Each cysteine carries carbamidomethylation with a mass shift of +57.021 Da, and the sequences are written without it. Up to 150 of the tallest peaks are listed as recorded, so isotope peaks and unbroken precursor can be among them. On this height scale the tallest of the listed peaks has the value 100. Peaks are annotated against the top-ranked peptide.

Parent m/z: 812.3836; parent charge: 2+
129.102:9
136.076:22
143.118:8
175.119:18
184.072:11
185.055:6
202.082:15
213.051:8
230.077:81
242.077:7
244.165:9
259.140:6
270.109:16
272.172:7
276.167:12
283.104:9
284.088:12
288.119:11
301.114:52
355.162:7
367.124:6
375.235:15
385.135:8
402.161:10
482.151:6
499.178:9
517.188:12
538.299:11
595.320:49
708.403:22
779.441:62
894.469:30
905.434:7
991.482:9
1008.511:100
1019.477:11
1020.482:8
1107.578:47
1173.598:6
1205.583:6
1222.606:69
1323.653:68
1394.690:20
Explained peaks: imm(Y) 136.076, y_1 175.119, a_2 202.082, b_2-NH3 213.051, b_2 230.077, y_2-NH3 259.140, internal DAT-H2O 270.109, y_2 276.167, b_3-H2O 283.104, b_3-NH3 284.088, internal DAT 288.119, b_3 301.114, y_3 375.235, b_4-NH3 385.135, b_4 402.161, b_5-H2O 499.178, b_5 517.188, y_4 538.299, y_5 595.320, y_6 708.403, y_7 779.441, y_8 894.469, y_9-NH3 991.482, y_9 1008.511, y_10 1107.578, y_11-NH3 1205.583, y_11 1222.606, y_12 1323.653, y_13 1394.690
First choice: NDATDVNDALGYVTR
Confidence: almost certain
Calculated mass: 1622.7536 Da
Precursor mass error: -0.6 ppm
Bond coverage: 13 of 14
Protein's organism: Homo sapiens
Observed mass: 1622.753 Da

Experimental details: The sample analysed here came from Homo sapiens. The sample: clinical group: histologically normal; time: adult; material: gallbladder; extract: basic reversed-phase peptide fractionation; method: basic reversed-phase fractionation, LTQ Orbitrap Elite; fraction: 04. Fragmentation: HCD.